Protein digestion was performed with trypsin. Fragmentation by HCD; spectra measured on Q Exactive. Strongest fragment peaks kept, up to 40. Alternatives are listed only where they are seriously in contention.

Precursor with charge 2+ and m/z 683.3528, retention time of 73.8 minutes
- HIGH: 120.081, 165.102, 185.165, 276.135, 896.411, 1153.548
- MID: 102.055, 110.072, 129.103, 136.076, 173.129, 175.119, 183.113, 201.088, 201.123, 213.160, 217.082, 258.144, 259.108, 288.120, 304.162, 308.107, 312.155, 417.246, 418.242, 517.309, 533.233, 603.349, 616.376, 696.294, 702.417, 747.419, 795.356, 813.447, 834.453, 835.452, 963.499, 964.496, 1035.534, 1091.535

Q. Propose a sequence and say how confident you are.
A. LVSGLTVYGGDER
Certainty: very high, 99%
Alternatives: none found

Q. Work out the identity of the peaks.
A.
imm(E): 102.055
imm(Y): 136.076
y1+: 175.119
a2+: 185.165
b2+: 213.160
internal SGL: 258.144
y2+: 304.162
y5+: 533.233
y6+: 696.294
y7+: 795.356
y8+: 896.411
y11+: 1153.548

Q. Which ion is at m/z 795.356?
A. Peak m/z 795.356 -> y7+: the last 7 residues (VYGGDER), charge 1+.